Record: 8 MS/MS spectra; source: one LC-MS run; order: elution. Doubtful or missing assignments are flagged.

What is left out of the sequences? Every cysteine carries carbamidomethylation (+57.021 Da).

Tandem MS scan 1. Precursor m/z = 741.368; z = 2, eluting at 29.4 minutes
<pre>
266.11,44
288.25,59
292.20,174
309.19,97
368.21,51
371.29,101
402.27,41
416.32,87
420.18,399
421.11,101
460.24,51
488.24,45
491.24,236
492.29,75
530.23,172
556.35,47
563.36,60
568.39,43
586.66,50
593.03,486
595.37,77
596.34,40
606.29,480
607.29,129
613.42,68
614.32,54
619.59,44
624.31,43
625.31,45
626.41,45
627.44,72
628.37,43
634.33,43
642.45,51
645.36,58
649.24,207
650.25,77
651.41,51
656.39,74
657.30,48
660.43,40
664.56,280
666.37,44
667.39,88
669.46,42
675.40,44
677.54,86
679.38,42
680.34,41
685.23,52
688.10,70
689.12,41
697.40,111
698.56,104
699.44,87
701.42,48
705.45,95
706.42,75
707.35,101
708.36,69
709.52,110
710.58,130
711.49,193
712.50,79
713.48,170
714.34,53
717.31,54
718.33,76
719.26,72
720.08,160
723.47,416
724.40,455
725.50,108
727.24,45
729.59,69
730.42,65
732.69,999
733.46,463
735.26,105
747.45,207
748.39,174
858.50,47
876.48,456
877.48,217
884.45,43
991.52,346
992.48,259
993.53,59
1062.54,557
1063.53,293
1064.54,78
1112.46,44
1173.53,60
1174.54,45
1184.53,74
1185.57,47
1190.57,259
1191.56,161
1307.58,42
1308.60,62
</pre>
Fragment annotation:
288.25 y(2)
292.20 b(3)
402.27 b(4)-H2O
416.32 y(3)
420.18 b(4)
421.11 b(4) 13C
491.24 b(5)
492.29 b(5) 13C
563.36 y(4)
606.29 b(6)
607.29 b(6) 13C
664.56 y(11) 2+
707.35 a(7)
717.31 b(7)-H2O
718.33 b(7)-NH3
732.69 precursor-H2O 2+
735.26 b(7)
747.45 y(6)
858.50 y(7)-H2O
876.48 y(7)
877.48 y(7) 13C
991.52 y(8)
992.48 y(8) 13C
1062.54 y(9)
1063.53 y(9) 13C
1173.53 y(10)-NH3
1174.54 y(10)-NH3 13C
1190.57 y(10)
1191.56 y(10) 13C
1307.58 b(12)
Suggested sequence: [Delta:H(2)C(2)]-AGHQADEPSFQIR (80%)

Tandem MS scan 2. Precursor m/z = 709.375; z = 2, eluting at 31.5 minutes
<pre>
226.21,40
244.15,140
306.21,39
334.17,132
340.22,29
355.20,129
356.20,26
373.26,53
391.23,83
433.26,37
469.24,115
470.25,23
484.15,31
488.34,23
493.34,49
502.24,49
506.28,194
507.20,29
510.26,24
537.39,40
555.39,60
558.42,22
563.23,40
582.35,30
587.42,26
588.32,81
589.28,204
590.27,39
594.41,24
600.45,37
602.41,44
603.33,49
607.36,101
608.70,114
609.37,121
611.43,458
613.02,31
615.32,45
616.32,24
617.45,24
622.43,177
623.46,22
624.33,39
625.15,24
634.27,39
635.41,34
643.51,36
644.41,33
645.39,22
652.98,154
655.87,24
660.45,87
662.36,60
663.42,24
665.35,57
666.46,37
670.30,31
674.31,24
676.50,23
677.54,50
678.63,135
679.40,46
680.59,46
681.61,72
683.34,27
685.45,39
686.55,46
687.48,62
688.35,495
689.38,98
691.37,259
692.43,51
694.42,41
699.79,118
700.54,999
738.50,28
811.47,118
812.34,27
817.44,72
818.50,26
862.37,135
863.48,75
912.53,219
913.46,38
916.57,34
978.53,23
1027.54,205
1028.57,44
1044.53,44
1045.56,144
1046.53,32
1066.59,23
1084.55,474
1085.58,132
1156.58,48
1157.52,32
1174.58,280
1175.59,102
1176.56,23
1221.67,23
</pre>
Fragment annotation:
226.21 y(2)-H2O
244.15 y(2)
306.21 a(3)
334.17 b(3)
355.20 y(3)-H2O
391.23 b(4)
502.24 y(4)
506.28 b(5)
507.20 b(5) 13C
589.28 b(6)-H2O
590.27 b(6)-H2O 13C
607.36 b(6)
611.43 y(11) 2+
615.32 y(5)
616.32 y(5) 13C
688.35 b(7)-H2O
689.38 b(7)-H2O 13C
694.42 y(6)-H2O
700.54 precursor-H2O 2+
811.47 y(7)
812.34 y(7) 13C
912.53 y(8)
913.46 y(8) 13C
916.57 b(9)
1027.54 y(9)
1028.57 y(9) 13C
1045.56 b(10)
1046.53 b(10) 13C
1066.59 y(10)-H2O
1084.55 y(10)
1085.58 y(10) 13C
1156.58 b(11)-H2O
1157.52 b(11)-H2O 13C
1174.58 b(11)
1175.59 b(11) 13C
1221.67 y(11)
Suggested sequence: [Delta:H(2)C(2)]-LGHGDTVPLEEPK (85%)
Calculated monoisotopic mass: 1416.7249 Da | Explained intensity: 60%

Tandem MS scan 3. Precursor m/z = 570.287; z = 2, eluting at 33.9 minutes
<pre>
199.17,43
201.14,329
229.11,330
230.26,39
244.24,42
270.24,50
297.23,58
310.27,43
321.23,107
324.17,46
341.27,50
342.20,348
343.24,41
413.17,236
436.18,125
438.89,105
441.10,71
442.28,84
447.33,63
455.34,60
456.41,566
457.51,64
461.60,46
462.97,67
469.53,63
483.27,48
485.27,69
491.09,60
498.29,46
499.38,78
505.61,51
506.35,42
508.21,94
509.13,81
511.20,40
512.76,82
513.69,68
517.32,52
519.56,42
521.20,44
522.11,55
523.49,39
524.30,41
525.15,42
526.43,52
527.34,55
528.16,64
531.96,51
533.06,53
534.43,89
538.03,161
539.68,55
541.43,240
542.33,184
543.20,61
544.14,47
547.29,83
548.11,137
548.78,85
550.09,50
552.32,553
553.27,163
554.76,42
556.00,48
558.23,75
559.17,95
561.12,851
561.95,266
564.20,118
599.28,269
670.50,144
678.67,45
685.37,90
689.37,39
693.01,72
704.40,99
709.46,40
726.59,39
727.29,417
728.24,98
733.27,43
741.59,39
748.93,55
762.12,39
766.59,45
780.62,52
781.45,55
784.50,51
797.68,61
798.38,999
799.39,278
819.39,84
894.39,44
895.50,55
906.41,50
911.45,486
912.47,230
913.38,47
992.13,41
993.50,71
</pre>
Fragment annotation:
201.14 a(2)
229.11 b(2)
321.23 y(3)
324.17 b(3)-H2O
342.20 b(3)
413.17 b(4)
436.18 y(4)
456.41 y(8) 2+
512.76 y(9) 2+
524.30 b(5)-NH3
541.43 b(5)
561.12 precursor-H2O 2+
599.28 y(5)
704.40 b(6)
727.29 y(6)
728.24 y(6) 13C
798.38 y(7)
799.39 y(7) 13C
819.39 b(7)
894.39 y(8)-NH3
906.41 b(8)
911.45 y(8)
912.47 y(8) 13C
993.50 b(9)
Suggested sequence: DLLAQYDSSK (99%)
Elemental formula: C49H78N12O19 | Calculated monoisotopic mass: 1138.5506 Da | Explained intensity: 54%

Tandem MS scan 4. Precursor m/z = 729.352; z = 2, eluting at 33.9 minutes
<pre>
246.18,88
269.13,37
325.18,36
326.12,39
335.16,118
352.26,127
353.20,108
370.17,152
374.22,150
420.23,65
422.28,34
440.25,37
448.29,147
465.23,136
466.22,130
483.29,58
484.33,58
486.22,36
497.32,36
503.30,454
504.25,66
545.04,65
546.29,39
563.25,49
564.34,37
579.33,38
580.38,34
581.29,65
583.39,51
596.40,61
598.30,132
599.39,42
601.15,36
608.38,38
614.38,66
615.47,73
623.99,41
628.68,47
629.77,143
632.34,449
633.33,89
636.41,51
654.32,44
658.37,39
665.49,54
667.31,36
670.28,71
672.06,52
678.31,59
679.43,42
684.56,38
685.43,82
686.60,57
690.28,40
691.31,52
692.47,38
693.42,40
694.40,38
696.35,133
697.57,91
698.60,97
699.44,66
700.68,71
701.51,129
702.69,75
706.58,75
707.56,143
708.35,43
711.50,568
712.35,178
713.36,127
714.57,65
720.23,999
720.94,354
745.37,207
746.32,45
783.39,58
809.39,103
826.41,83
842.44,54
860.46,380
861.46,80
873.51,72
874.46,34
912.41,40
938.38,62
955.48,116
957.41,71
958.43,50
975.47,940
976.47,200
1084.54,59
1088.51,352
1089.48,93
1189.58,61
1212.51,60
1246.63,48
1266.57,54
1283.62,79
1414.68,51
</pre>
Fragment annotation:
246.18 y(2)
269.13 b(3)
352.26 b(4)-H2O
370.17 b(4)
374.22 y(3)
465.23 b(5)-H2O
483.29 b(5)
486.22 y(4)-NH3
503.30 y(4)
504.25 y(4) 13C
581.29 b(6)-NH3
598.30 b(6)
599.39 b(6) 13C
614.38 y(5)-H2O
632.34 y(5)
633.33 y(5) 13C
696.35 b(7)-NH3
713.36 b(7)
720.23 precursor-H2O 2+
745.37 y(6)
746.32 y(6) 13C
809.39 b(8)-NH3
826.41 b(8)
842.44 y(7)-H2O
860.46 y(7)
861.46 y(7) 13C
938.38 b(9)-NH3
955.48 b(9)
957.41 y(8)-H2O
975.47 y(8)
976.47 y(8) 13C
1084.54 b(10)
1088.51 y(9)
1089.48 y(9) 13C
1189.58 y(10)
1212.51 b(11)
1246.63 y(11)
1266.57 b(12)-NH3
1283.62 b(12)
Suggested sequence: [Delta:H(2)C(2)]-QGGTLDDLEEQAR (80%)

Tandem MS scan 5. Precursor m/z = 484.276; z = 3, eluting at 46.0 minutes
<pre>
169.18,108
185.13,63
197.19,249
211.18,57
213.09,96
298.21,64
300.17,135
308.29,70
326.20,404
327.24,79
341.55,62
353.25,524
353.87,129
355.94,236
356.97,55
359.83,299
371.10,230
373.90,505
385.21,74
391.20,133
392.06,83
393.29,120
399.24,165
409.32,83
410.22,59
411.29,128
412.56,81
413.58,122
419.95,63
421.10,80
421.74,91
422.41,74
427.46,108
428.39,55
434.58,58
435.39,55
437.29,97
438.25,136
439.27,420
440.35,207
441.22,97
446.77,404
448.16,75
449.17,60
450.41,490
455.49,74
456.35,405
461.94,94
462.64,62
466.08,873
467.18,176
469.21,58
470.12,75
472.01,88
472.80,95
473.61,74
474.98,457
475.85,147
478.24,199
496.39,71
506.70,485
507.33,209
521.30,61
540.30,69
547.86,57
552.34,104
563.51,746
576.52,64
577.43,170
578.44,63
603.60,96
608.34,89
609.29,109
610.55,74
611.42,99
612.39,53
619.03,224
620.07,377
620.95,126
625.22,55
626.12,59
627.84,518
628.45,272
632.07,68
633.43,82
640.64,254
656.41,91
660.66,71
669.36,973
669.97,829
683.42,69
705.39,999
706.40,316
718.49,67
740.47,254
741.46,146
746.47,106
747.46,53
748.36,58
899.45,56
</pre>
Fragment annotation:
169.18 a(2)
197.19 b(2)
298.21 a(3)
326.20 b(3)
353.25 y(6) 2+
373.90 b(7) 2+
411.29 a(4)
421.74 y(7) 2+
439.27 b(4)
450.41 y(8) 2+
466.08 b(9) 2+
506.70 y(9) 2+
521.30 y(4)
552.34 b(5)
563.51 y(10) 2+
603.60 b(11) 2+
608.34 y(5)
609.29 b(6)
627.84 y(11) 2+
656.41 y(12) 2+
705.39 y(6)
706.40 y(6) 13C
746.47 b(7)
747.46 b(7) 13C
899.45 y(8)
Suggested sequence: [Delta:H(2)C(2)]-LGELLGHPSFQVK (70%)

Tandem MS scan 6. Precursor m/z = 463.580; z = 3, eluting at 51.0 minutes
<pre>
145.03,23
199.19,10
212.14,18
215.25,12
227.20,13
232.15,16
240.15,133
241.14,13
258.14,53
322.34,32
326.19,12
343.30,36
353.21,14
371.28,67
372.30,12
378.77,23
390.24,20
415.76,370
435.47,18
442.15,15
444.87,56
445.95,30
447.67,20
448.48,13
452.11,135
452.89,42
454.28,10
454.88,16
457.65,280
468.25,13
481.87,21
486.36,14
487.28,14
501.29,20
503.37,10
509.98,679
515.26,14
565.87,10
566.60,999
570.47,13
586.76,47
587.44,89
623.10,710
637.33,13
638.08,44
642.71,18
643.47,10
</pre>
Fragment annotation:
145.03 b(2)
240.15 b(3)-H2O
258.14 b(3)
322.34 y(6) 2+
371.28 b(4)
372.30 b(4) 13C
378.77 y(7) 2+
415.76 y(11) 3+
444.87 y(12) 3+
452.11 y(8) 2+
457.65 precursor-H2O 3+
509.98 y(9) 2+
566.60 y(10) 2+
623.10 y(11) 2+
Suggested sequence: GSLLDFLKDGE[Dehydrated]GR (60%); GSLLDFLKD[Dehydrated]GEGR (30%)
The site of the modification is ambiguous.

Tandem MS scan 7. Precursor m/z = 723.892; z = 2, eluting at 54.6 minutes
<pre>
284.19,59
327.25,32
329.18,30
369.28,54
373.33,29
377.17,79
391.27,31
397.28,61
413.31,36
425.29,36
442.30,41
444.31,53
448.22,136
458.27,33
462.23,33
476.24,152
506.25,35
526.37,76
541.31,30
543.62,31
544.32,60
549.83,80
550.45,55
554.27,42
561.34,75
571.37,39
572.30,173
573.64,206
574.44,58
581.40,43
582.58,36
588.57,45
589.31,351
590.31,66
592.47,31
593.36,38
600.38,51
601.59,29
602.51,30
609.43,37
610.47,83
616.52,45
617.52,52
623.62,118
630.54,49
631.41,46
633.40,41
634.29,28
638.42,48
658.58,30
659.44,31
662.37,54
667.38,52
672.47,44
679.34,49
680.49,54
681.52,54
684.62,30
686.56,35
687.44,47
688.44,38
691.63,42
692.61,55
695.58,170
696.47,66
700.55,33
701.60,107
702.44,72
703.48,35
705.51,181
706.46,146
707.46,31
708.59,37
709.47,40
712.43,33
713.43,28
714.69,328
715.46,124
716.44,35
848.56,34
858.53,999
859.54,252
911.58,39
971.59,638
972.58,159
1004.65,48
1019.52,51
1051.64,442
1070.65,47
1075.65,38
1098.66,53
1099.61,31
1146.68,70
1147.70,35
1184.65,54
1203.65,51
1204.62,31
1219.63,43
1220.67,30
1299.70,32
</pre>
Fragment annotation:
377.17 b(3)
391.27 y(3)
448.22 a(4)
458.27 b(4)-H2O
462.23 y(4)
476.24 b(4)
561.34 a(5)
571.37 b(5)-H2O
572.30 b(5)-NH3
589.31 b(5)
590.31 b(5) 13C
662.37 y(6)
714.69 precursor-H2O 2+
858.53 y(8)
859.54 y(8) 13C
971.59 y(9)
972.58 y(9) 13C
1070.65 y(10)
1184.65 y(11)
1203.65 b(11)
1204.62 b(11) 13C
1299.70 y(12)
Suggested sequence: FDNVLPVSLAFD[Dehydrated]K (90%)
Elemental formula: C69H103N15O19 | Calculated monoisotopic mass: 1445.7555 Da | Explained intensity: 46%

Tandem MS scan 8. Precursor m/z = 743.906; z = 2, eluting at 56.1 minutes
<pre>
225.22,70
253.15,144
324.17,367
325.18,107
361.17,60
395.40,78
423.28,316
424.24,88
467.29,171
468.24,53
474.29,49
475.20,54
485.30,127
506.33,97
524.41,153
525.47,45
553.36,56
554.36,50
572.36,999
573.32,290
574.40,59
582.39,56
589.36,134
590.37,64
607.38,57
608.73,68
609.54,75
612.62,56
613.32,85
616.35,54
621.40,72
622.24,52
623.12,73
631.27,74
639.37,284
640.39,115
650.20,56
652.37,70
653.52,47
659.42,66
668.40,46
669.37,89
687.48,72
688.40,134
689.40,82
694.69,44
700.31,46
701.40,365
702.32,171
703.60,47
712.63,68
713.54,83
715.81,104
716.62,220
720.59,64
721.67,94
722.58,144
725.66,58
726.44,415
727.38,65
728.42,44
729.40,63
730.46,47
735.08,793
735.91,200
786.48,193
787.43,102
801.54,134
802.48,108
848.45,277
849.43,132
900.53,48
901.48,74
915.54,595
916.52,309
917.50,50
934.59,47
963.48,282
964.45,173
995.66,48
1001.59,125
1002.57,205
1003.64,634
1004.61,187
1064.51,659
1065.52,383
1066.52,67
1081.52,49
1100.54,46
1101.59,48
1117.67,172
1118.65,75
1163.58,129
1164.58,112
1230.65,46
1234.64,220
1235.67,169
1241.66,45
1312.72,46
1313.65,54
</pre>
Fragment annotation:
225.22 a(2)
253.15 b(2)
324.17 b(3)
395.40 a(4)
423.28 b(4)
424.24 b(4) 13C
475.20 y(4)
506.33 b(5)-H2O
524.41 b(5)
525.47 b(5) 13C
572.36 y(5)
573.32 y(5) 13C
582.39 y(10) 2+
621.40 b(6)-H2O
639.37 b(6)
640.39 b(6) 13C
701.40 y(6)
702.32 y(6) 13C
735.08 precursor-H2O 2+
786.48 b(7)
787.43 b(7) 13C
848.45 y(7)
849.43 y(7) 13C
915.54 b(8)
916.52 b(8) 13C
963.48 y(8)
964.45 y(8) 13C
1064.51 y(9)
1065.52 y(9) 13C
1163.58 y(10)
1164.58 y(10) 13C
1234.64 y(11)
1235.67 y(11) 13C
1241.66 b(11)
1312.72 b(12)
Suggested sequence: [Delta:H(2)C(2)]-ILAVTDFEPTQAR (90%)
Calculated monoisotopic mass: 1485.7827 Da | Explained intensity: 57%

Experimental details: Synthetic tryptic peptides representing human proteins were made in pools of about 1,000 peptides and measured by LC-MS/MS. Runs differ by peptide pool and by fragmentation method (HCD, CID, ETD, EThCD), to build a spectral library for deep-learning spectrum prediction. MS/MS on Orbitrap Fusion ETD, fragmentation by CID. MS2 resolution: low (0.5 m/z tolerance). No biological sample was used; the peptides were synthesised.